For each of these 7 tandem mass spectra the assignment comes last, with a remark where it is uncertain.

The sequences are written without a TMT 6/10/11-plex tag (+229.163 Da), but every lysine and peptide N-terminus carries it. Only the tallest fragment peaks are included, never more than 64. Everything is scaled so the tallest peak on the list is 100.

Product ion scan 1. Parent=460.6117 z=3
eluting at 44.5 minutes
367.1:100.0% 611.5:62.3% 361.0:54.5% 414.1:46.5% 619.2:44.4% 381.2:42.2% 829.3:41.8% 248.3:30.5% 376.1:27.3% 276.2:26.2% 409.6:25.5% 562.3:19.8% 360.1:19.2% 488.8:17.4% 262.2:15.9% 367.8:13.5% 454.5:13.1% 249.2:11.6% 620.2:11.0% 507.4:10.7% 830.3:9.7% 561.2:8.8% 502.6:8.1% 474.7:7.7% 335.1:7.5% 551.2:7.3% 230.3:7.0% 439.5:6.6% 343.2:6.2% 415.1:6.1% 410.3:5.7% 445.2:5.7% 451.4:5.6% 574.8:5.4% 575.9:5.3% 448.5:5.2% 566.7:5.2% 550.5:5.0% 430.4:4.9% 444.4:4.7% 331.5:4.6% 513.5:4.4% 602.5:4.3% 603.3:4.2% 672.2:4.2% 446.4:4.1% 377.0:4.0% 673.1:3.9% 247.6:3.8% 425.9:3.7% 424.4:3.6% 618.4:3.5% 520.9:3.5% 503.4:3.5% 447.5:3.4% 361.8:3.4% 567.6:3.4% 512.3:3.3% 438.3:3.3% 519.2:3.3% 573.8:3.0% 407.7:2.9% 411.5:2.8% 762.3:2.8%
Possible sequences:
  LAHE(-18.01)VGWK [90%]
Error: +0.4 ppm
Organism: Homo sapiens
Precursor neutral mass: 1378.813 Da
Assignments: 276.2 is b_3++ | 343.2 is b_1 | 360.1 is y_4++ | 376.1 is y_1 | 377.0 is y_1 M+1 | 381.2 is b_5++ | 409.6 is b_6++ | 414.1 is b_2 | 454.5 is prec-H2O+++ | 502.6 is b_7++ | 519.2 is y_7++ | 551.2 is b_3 | 562.3 is y_2 | 619.2 is y_3 | 620.2 is y_3 M+1 | 829.3 is y_5 | 830.3 is y_5 M+1

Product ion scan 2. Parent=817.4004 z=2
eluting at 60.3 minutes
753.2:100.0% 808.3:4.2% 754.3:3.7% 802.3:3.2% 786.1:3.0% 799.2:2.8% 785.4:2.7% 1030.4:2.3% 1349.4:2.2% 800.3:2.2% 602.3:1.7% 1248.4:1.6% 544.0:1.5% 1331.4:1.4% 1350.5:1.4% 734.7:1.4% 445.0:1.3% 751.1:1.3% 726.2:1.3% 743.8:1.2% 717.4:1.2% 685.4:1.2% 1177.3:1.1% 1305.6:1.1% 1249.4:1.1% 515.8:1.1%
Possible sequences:
  VTGEADVEFATHE [90%]
Error: +1.7 ppm
Precursor neutral mass: 1632.786 Da
Assignments: 785.4 is b_6-NH3 | 802.3 is b_6 | 808.3 is prec-H2O++ | 1030.4 is b_8 | 1349.4 is b_11 | 1350.5 is b_11 M+1

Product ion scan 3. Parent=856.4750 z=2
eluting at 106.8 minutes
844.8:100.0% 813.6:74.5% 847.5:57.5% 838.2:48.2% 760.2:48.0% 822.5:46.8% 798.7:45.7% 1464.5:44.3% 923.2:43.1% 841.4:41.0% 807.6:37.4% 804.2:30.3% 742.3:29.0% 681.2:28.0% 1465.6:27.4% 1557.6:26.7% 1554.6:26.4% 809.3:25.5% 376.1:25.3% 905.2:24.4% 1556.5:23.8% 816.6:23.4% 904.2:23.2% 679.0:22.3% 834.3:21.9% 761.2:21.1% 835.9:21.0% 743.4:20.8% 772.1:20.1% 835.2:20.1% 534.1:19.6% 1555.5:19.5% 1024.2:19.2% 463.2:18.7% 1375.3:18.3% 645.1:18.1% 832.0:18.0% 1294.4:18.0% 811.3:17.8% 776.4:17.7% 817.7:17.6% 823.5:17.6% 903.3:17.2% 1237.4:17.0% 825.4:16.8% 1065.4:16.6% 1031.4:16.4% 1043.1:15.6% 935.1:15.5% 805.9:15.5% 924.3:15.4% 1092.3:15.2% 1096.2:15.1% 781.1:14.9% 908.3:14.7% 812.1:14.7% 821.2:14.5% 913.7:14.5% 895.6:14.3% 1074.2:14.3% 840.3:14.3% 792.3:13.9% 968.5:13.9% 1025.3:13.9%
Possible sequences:
  STGE(-18.01)AFVQFASK [25%]
  ST(-18.01)GEAFVQFASK [5%]
  S(-18.01)TGEAFVQFASK [5%]
The doubt is over which residue is modified.
Precursor neutral mass: 1710.935 Da
Assignments (top candidate): 376.1 is y_1 | 463.2 is y_2 | 534.1 is y_3 | 681.2 is y_4 | 792.3 is y_5-NH3 | 804.2 is b_6 | 809.3 is y_5 | 847.5 is prec-H2O++ | 903.3 is b_7 | 908.3 is y_6 | 1031.4 is b_8 | 1237.4 is y_9 | 1294.4 is y_10

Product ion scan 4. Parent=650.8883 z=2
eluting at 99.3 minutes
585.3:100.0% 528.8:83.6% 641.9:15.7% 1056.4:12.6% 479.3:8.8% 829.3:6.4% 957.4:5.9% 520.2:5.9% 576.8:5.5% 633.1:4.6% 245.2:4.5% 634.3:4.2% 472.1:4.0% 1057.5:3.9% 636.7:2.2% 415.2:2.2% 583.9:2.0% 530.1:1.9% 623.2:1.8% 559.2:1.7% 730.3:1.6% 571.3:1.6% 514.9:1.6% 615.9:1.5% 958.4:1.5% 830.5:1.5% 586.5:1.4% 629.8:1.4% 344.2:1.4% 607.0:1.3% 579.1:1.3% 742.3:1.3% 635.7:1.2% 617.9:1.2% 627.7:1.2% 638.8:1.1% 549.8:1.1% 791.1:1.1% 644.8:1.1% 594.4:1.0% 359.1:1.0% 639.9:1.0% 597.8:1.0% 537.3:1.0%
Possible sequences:
  ESIGNVQVLL [90%]
Error: +1.5 ppm
Organism: Homo sapiens
Precursor neutral mass: 1299.762 Da
Assignments: 245.2 is y_2 | 472.1 is y_4 | 641.9 is prec-H2O++ | 829.3 is b_6 | 830.5 is b_6 M+1 | 957.4 is b_7 | 958.4 is b_7 M+1 | 1056.4 is b_8 | 1057.5 is b_8 M+1

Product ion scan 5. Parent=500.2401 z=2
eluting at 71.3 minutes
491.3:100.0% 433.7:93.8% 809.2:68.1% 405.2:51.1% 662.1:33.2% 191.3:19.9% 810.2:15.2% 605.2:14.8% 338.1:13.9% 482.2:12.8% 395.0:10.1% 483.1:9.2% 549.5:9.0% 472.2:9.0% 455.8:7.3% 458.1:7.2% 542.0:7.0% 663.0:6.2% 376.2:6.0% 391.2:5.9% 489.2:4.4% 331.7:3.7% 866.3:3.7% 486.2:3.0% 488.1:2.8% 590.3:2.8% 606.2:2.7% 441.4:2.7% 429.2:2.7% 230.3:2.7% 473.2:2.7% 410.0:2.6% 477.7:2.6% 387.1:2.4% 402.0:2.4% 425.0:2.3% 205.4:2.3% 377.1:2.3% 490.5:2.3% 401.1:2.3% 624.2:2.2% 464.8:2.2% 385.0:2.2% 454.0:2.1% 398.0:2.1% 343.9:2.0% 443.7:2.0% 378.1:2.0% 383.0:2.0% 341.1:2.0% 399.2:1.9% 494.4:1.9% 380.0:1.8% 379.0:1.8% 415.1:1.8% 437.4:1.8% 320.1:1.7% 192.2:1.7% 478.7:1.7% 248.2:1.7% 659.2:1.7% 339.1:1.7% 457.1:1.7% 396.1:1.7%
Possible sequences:
  GGNFGFGD [99%]
Error: -0.4 ppm
Organism: Homo sapiens
Precursor neutral mass: 998.466 Da
Assignments: 338.1 is y_3 | 343.9 is b_2 | 395.0 is y_4 | 396.1 is y_4 M+1 | 458.1 is b_3 | 491.3 is prec-H2O++ | 542.0 is y_5 | 605.2 is b_4 | 606.2 is b_4 M+1 | 662.1 is b_5 | 663.0 is b_5 M+1 | 809.2 is b_6 | 810.2 is b_6 M+1 | 866.3 is b_7

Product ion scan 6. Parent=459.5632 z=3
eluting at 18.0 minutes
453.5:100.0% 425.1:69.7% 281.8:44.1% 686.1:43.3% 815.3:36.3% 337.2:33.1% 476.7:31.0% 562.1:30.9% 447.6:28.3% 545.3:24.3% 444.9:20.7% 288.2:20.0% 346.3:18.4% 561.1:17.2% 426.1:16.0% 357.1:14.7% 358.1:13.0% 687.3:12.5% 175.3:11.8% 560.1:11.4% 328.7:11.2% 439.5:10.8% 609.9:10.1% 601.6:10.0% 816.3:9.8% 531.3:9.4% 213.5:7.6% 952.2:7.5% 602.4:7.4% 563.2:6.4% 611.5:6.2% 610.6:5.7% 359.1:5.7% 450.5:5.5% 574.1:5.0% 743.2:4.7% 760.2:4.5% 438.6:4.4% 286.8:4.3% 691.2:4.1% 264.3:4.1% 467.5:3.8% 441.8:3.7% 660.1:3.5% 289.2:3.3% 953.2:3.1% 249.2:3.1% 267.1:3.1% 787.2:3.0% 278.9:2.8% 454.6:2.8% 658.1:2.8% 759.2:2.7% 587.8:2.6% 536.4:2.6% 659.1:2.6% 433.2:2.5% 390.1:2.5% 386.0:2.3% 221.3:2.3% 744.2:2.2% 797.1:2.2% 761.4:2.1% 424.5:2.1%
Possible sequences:
  ED(-18.01)TEEHHLR [40%]
  EDTE(-18.01)EHHLR [20%]
  EDT(-18.01)EEHHLR [15%]
  E(-18.01)DTEEHHLR [5%]
The doubt is over which residue is modified.
Precursor neutral mass: 1375.668 Da
Assignments (top candidate): 281.8 is y_4++ | 288.2 is y_2 | 337.2 is y_5-H2O++ | 346.3 is y_5++ | 425.1 is y_3 | 426.1 is y_3 M+1 | 453.5 is prec-H2O+++ | 476.7 is b_6++ | 545.3 is b_7++ | 562.1 is y_4 | 563.2 is y_4 M+1 | 601.6 is b_8++ | 686.1 is b_4 | 687.3 is b_4 M+1 | 691.2 is y_5 | 815.3 is b_5 | 816.3 is b_5 M+1 | 952.2 is b_6 | 953.2 is b_6 M+1

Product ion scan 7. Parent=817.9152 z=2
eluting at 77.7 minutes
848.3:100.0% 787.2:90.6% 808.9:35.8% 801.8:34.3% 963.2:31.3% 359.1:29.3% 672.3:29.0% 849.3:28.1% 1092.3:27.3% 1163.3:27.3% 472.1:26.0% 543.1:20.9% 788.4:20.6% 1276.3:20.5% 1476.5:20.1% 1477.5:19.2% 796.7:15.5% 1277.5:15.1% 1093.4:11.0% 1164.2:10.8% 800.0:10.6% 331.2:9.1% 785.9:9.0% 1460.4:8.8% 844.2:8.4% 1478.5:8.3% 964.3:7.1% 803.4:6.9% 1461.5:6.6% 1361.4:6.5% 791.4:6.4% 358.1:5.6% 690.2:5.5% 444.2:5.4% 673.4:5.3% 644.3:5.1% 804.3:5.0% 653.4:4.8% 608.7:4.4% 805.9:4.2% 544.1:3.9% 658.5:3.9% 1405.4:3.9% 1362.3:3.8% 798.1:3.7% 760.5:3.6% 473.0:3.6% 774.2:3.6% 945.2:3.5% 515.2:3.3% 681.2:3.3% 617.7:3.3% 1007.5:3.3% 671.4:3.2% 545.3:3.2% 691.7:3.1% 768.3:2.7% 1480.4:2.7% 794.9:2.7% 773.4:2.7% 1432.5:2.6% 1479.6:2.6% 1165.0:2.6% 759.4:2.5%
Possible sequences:
  ELAEDGYSGVE(-18.01)VR [60%]
  ELAEDGYS(-18.01)GVEVR [25%]
The doubt is over which residue is modified.
Organism: Homo sapiens
Precursor neutral mass: 1633.816 Da
Assignments (top candidate): 331.2 is a_1 | 359.1 is b_1 | 444.2 is a_2 | 472.1 is b_2 | 473.0 is b_2 M+1 | 515.2 is a_3 | 543.1 is b_3 | 544.1 is b_3 M+1 | 644.3 is a_4 | 672.3 is b_4 | 673.4 is b_4 M+1 | 774.2 is y_7-NH3 | 787.2 is b_5 | 788.4 is b_5 M+1 | 808.9 is prec-H2O++ | 844.2 is b_6 | 848.3 is y_8 | 849.3 is y_8 M+1 | 945.2 is y_9-H2O | 963.2 is y_9 | 964.3 is y_9 M+1 | 1092.3 is y_10 | 1093.4 is y_10 M+1 | 1163.3 is y_11 | 1164.2 is y_11 M+1 | 1276.3 is y_12 | 1277.5 is y_12 M+1 | 1361.4 is b_11 | 1362.3 is b_11 M+1 | 1432.5 is a_12 | 1460.4 is b_12 | 1461.5 is b_12 M+1

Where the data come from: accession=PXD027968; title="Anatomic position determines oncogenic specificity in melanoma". Sample organism: Homo sapiens. Cell lysis, anti-V5 immunoprecipitation on Protein G beads, on-bead trypsin/LysC digestion, TMT11-plex labelling, high-pH reversed-phase fractionation into 4 fractions; EASY-nLC 1200 with Orbitrap Fusion Lumos, MS3 SPS. Experimental condition: strain: WM3918; material: melanoma cells; genotype: CRKL overexpression; extract: anti-V5 immunoprecipitation; multiplexed groups: V5-tagged CRKL bait (6 replicates) and untagged CRKL control (5 replicates). The enzyme used for digestion was trypsin. Fragment spectra were generated by CID and measured on Orbitrap Fusion Lumos. Low-resolution MS/MS; allow 0.5 m/z on fragment masses.